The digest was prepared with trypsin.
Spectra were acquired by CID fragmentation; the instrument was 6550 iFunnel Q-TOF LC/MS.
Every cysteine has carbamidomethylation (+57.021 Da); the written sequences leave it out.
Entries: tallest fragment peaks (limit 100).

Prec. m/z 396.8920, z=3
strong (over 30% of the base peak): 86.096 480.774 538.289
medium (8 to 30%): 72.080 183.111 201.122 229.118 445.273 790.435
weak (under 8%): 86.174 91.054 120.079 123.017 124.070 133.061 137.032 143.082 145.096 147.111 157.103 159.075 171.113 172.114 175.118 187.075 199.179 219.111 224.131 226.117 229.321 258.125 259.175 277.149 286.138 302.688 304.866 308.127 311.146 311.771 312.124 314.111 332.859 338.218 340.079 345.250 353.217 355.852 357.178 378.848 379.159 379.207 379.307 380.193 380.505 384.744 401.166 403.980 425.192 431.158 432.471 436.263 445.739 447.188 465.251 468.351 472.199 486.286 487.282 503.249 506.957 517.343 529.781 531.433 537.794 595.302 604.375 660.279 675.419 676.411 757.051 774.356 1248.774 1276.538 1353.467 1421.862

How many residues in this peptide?
Residues: 11.

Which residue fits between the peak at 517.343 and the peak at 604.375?
The step is 87.032; serine (S) has residue mass 87.032 and matches it.

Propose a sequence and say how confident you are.
IDAVDASTIKR (secure)

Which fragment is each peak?
72.080 imm(V), 86.096 imm(L/I), 159.075 int. AS, 171.113 int. AV, 175.118 y(1), 201.122 a(2), 229.118 b(2), 259.175 y(4)^2, 286.138 int. DAV, 302.688 y(5)^2, 401.166 int. DAVD, 480.774 y(9)^2, 517.343 y(4), 529.781 y(10)-NH3^2, 538.289 y(10)^2, 604.375 y(5), 790.435 y(7)

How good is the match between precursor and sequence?
We calculate m/z 396.8909, so the error is +2.7 ppm.